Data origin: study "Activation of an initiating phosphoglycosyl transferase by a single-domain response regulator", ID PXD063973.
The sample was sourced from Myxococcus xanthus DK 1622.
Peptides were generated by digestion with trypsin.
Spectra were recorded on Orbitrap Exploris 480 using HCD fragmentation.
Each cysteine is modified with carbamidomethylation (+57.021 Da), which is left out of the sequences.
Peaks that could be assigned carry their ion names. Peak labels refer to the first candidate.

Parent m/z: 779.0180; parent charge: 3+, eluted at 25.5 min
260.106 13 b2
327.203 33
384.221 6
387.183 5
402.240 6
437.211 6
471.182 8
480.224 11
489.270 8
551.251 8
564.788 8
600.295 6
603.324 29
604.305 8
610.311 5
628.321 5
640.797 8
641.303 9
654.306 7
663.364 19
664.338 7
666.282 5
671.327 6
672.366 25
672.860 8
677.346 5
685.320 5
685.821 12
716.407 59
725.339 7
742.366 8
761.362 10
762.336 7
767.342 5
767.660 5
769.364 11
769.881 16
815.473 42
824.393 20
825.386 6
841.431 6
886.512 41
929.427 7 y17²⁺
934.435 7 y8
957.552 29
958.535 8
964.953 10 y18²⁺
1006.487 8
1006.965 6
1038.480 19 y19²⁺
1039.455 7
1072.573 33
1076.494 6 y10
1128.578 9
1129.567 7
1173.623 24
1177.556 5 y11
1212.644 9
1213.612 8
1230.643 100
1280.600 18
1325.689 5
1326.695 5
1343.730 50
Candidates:
1) MQM(ox)ALESVDHTAASIEEEAEK (prob. 0.90)
PTMs: oxidation on M3
Precursor mass error: -1.4 ppm
Cleavages seen: 6 of 20
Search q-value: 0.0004
Protein: PspA/IM30 family protein (MXAN_5703, Q1D0I2)
Location: 184-204
Protein's organism: Myxococcus xanthus
Measured neutral mass: 2334.032 Da
Stretches of unproven order: M1-Q2, L5-H10, S14-K21
Apparently also in the isolation window: NVLGTDAAVLNSGGIR (2+), giving b3 327.203, b4 384.221, b6 600.295, y6 603.324, y7 716.407, b8 742.366, y8 815.473, y9 886.512, y10 957.552, y11 1072.573, y12 1173.623, y13 1230.643, y14 1343.730